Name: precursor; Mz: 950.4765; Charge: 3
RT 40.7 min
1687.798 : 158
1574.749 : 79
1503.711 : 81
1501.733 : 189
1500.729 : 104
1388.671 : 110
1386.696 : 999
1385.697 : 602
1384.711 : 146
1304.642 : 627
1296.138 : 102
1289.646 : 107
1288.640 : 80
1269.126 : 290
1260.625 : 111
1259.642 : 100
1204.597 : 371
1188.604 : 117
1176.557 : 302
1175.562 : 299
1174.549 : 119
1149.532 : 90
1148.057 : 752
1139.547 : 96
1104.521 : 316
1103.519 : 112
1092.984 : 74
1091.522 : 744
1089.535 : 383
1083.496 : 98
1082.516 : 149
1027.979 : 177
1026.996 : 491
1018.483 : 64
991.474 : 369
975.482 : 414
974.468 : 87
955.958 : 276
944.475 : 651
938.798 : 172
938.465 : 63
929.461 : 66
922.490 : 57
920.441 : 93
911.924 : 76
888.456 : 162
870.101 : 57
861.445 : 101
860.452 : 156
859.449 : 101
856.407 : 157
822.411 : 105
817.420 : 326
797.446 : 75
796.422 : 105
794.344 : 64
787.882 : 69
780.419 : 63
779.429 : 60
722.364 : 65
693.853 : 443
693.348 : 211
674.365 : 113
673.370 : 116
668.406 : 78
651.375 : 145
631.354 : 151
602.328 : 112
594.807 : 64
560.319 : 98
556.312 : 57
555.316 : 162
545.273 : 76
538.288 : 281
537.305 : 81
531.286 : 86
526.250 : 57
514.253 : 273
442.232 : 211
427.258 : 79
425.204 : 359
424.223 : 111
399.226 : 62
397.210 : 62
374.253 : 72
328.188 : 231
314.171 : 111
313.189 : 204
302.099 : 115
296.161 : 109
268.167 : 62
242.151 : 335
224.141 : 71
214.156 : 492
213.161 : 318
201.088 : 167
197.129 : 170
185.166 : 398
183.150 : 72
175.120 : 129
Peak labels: 175.120 -> y1 +R; 374.253 -> y3 +KA; 560.319 -> y5 +GE; 631.354 -> y6 +A; 817.420 -> y8 +GE; 888.456 -> y9 +A; 975.482 -> y10 +S; 1089.535 -> y11 +N; 545.273 -> y11++; 1188.604 -> y12 +V; 594.807 -> y12++; 1259.642 -> y13 +A; 1503.711 -> y15 +DE; 1574.749 -> y16 +A; 787.882 -> y16++; 856.407 -> y17++ +H; 920.441 -> y18++ +Q; 955.958 -> y19++ +A; 991.474 -> y20++ +A; 1026.996 -> y21++ +A; 1091.522 -> y22++ +E; 1148.057 -> y23++ +L; 1204.597 -> y24++ +L; 1269.126 -> y25++ +E; 1304.642 -> y26++ +A; 870.101 -> y26+++; 242.151 -> b2 +QL; 313.189 -> b3 +A; 442.232 -> b4 +E; 555.316 -> b5 +L; 668.406 -> b6 +L; 797.446 -> b7 +E; 911.924 -> y18-NH3++; 1018.483 -> y21-NH3++; 1082.516 -> y22-H2O++; 1139.547 -> y23-NH3++; 1296.138 -> y26-NH3++; 224.141 -> b2-H2O; 296.161 -> b3-NH3; 424.223 -> b4-H2O; 425.204 -> b4-NH3; 537.305 -> b5-H2O; 538.288 -> b5-NH3; 651.375 -> b6-NH3; 779.429 -> b7-H2O; 780.419 -> b7-NH3; 922.490 -> b9-NH3; 722.364 -> b14-H2O++; 822.411 -> b16-H2O++; 929.461 -> b18-NH3++; 214.156 -> a2; 944.475 -> parent-H2O+++; 201.088 -> int. AE; 314.171 -> int. LAE; 427.258 -> int. LAEL
Leading candidate: QLAELLEAAAQHADEAVNSAGEAGEKAR (99%)
Formula: C118H193N37O45 | Share of listed intensity explained: 58% | Protein: Methyl-accepting chemotaxis protein (DVU_1884, Q72AV6) | Organism: Nitratidesulfovibrio vulgaris | Precursor neutral mass: 2848.408 Da

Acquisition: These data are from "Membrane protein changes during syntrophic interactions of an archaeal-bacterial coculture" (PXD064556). Species in the dataset: Nitratidesulfovibrio vulgaris str. Hildenborough and Methanococcus maripaludis S2. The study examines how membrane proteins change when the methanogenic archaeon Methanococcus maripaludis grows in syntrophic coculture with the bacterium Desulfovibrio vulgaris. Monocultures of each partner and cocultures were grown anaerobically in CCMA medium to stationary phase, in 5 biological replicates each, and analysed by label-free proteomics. Experimental condition: material: whole cells; medium: CCMA medium, anaerobic, 37 °C; time: stationary phase. The peptides result from digestion with trypsin. MS instrument: Orbitrap Exploris 480 | fragmentation: HCD.